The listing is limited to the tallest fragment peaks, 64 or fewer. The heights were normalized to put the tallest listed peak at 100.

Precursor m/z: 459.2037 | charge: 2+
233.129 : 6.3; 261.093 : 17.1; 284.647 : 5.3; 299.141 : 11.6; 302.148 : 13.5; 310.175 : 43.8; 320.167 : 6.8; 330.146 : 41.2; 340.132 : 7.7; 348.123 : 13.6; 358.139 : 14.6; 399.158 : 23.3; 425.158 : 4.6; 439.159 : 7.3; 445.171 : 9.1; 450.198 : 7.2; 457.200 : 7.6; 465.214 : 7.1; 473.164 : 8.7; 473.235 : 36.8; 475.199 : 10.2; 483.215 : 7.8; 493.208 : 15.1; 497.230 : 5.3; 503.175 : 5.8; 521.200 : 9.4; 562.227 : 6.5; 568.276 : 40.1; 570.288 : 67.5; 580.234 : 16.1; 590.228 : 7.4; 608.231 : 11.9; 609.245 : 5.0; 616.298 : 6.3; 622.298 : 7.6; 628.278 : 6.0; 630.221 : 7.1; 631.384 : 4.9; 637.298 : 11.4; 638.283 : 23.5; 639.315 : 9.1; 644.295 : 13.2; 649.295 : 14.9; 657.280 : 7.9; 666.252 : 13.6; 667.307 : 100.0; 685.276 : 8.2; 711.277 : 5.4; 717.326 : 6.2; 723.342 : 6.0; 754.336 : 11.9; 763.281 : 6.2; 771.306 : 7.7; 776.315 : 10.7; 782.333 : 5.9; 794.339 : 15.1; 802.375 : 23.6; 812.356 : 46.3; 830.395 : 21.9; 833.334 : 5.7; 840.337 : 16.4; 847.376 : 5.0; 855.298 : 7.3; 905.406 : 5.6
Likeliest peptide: DYS[Dehydrated]PYYK (0.75); else D[Dehydrated]YSPYYK (0.10)
Protein: Keratin, type I cytoskeletal 13 (KRT13, P13646) | Taxon: Homo sapiens | Measured neutral mass: 916.393 Da
Annotated peaks for the leading candidate:
233.129 : 6.3 <?>; 261.093 : 17.1 <?>; 284.647 : 5.3 <?>; 299.141 : 11.6 <?>; 302.148 : 13.5 <?>; 310.175 : 43.8 <y2>; 320.167 : 6.8 <?>; 330.146 : 41.2 <YS[Dehydrated]P internal>; 340.132 : 7.7 <?>; 348.123 : 13.6 <b3>; 358.139 : 14.6 <?>; 399.158 : 23.3 <?>; 425.158 : 4.6 <?>; 439.159 : 7.3 <?>; 445.171 : 9.1 <b4>; 450.198 : 7.2 <parent-H2O++>; 457.200 : 7.6 <?>; 465.214 : 7.1 <?>; 473.164 : 8.7 <?>; 473.235 : 36.8 <y3>; 475.199 : 10.2 <?>; 483.215 : 7.8 <?>; 493.208 : 15.1 <YS[Dehydrated]PY internal>; 497.230 : 5.3 <?>; 503.175 : 5.8 <?>; 521.200 : 9.4 <?>; 562.227 : 6.5 <?>; 568.276 : 40.1 <?>; 570.288 : 67.5 <y4>; 580.234 : 16.1 <?>; 590.228 : 7.4 <b5-H2O>; 608.231 : 11.9 <b5>; 609.245 : 5.0 <?>; 616.298 : 6.3 <?>; 622.298 : 7.6 <y5-NH3>; 628.278 : 6.0 <?>; 630.221 : 7.1 <?>; 631.384 : 4.9 <?>; 637.298 : 11.4 <?>; 638.283 : 23.5 <?>; 639.315 : 9.1 <y5>; 644.295 : 13.2 <?>; 649.295 : 14.9 <?>; 657.280 : 7.9 <?>; 666.252 : 13.6 <?>; 667.307 : 100.0 <?>; 685.276 : 8.2 <?>; 711.277 : 5.4 <?>; 717.326 : 6.2 <?>; 723.342 : 6.0 <?>; 754.336 : 11.9 <?>; 763.281 : 6.2 <?>; 771.306 : 7.7 <b6>; 776.315 : 10.7 <?>; 782.333 : 5.9 <?>; 794.339 : 15.1 <?>; 802.375 : 23.6 <y6>; 812.356 : 46.3 <?>; 830.395 : 21.9 <?>; 833.334 : 5.7 <?>; 840.337 : 16.4 <?>; 847.376 : 5.0 <?>; 855.298 : 7.3 <?>; 905.406 : 5.6 <?>

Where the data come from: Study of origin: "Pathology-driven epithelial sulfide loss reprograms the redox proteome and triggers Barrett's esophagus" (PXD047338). The sample comes from Homo sapiens. The study examines protein persulfidation and total proteome changes in esophageal epithelium across healthy squamous, reflux-exposed (GERD) and metaplastic (Barrett's esophagus) tissue from patients. Experimental models altering hydrogen sulfide levels are also used. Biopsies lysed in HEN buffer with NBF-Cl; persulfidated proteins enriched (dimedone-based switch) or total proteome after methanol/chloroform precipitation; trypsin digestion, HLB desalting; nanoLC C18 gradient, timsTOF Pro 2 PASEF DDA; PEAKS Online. The protein sample was treated with trypsin for digestion. Instrument used: timsTOF Pro 2.